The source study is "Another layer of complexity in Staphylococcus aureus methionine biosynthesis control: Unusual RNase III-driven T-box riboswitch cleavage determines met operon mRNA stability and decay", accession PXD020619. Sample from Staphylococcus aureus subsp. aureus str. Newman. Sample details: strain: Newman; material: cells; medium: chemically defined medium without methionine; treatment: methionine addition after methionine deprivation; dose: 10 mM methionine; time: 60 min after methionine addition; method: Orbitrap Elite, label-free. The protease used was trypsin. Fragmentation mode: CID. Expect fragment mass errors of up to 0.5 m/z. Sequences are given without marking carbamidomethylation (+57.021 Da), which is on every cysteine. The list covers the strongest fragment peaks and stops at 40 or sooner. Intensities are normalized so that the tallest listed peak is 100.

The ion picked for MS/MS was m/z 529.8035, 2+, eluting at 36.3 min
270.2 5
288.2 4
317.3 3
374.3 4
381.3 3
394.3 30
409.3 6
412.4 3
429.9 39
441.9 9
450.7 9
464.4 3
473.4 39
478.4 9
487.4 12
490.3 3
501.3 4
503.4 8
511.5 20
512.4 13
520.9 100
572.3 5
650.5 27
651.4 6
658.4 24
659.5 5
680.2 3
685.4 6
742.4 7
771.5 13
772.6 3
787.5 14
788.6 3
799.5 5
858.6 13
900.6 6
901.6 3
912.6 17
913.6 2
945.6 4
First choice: LSAHYGLGLK, very high
Modifications: none
Molecular formula: C49H79N13O13
Theoretical neutral mass: 1057.5920 Da
Share of listed intensity explained: 71%
Bonds covered: 8 of 9
Organism: Staphylococcus aureus
Fragment ions: 317.3 [y3], 381.3 [a4], 394.3 [y7^2], 409.3 [b4], 412.4 [y4-18], 429.9 [y8^2], 473.4 [y9^2], 487.4 [y5], 520.9 [precursor-18^2], 572.3 [b5], 650.5 [y6], 651.4 [y6 M+1], 742.4 [b7], 771.5 [a8], 787.5 [y7], 788.6 [y7 M+1], 799.5 [b8], 858.6 [y8], 912.6 [b9], 913.6 [b9 M+1], 945.6 [y9]